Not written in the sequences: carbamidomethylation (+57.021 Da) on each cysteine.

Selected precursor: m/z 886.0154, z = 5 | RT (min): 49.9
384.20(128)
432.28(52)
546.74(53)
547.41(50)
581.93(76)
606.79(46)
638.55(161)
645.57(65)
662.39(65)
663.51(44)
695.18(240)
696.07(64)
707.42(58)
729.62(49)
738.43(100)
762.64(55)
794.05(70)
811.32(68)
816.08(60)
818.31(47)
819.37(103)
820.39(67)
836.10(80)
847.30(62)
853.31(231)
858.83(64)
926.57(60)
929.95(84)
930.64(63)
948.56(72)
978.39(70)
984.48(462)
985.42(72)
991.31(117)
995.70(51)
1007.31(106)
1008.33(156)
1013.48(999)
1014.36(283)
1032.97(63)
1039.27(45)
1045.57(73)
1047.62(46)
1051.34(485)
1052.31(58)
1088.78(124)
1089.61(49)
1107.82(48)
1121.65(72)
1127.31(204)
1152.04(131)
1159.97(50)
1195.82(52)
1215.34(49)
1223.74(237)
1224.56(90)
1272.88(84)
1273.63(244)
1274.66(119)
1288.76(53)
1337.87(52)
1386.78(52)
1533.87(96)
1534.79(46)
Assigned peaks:
432.28,y4
547.41,y5
707.42,y6
1008.33,y9
1223.74,y22²⁺
929.95,y25³⁺
984.48,y26³⁺
1013.48,y27³⁺
1088.78,y29³⁺
948.56,b8
1047.62,b9
581.93,b10²⁺
638.55,b11²⁺
695.18,b12²⁺
738.43,b13²⁺
926.57,b16²⁺
991.31,y9-NH3
Leading candidate: YHM[Oxidation]KADSVVDLLSYNVQGSGETTYDHKNTFTLSCDGSLR as its M+1 isotope
Certainty: 80%
Lower-ranked matches: something else (20%)
Precursor neutral mass: 4425.041 Da (M+1 peak)

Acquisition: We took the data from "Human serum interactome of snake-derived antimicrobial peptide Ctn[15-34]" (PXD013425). The sample is from Homo sapiens. The protease used was trypsin. The spectra come from LTQ Orbitrap Velos, and fragmentation was by CID. The fragment scans are low resolution (about ±0.5 m/z).